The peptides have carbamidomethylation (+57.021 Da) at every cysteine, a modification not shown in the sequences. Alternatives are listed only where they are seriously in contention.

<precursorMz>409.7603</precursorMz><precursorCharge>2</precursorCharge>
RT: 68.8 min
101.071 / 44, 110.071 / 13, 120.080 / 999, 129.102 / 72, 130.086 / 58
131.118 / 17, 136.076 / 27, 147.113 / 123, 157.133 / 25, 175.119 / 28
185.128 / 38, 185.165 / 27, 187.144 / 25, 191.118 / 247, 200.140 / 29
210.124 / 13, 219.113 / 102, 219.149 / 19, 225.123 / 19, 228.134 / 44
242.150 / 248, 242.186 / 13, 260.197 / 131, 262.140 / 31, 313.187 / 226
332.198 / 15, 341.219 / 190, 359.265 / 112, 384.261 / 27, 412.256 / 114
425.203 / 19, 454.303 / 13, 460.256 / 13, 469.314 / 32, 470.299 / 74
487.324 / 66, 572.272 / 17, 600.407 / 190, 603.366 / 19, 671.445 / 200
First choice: FALQVIK - 99%
PTMs: none
Formula: C40H67N9O9
Calculated monoisotopic mass: 817.5062 Da
Cleavages seen: 6 of 6
From protein: Probable hydroxyacid-oxoacid transhydrogenase, mitochondrial (g.42356, A0A1B6G2G3)
Measured neutral mass: 817.506 Da
Order not fixed by the main ion series: none
Fragment assignments: immonium F (120.080), int(LQ) (242.150), a2 (191.118), int(ALQ) (313.187), y6 (671.445), y5 (600.407), int(LQV) (341.219), y2 (260.197), y1 (147.113), int(ALQV) (412.256), y3 (359.265), b2 (219.113), y4-17 (470.299), y1-18 (129.102), y4 (487.324), y1-17 (130.086), immonium Q (101.071), int(QV) (228.134), int(AL) (185.128), y4-18 (469.314), int(QV-28) (200.140), int(AL-28) (157.133), b3 (332.198), b4 (460.256), y2-18 (242.186), int(LQVI) (454.303)

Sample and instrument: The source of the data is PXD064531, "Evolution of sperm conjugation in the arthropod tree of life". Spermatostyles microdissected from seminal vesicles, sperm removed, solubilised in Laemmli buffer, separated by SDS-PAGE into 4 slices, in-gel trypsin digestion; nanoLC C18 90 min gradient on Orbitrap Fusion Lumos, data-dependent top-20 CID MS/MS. Recorded for this sample: organism: Cuerna striata; material: spermatostyles (pooled from several males); extract: SDS-PAGE gel slice, in-gel tryptic digest; fraction: gel slice 2. Cleaved with trypsin. Spectra from Orbitrap Fusion Lumos.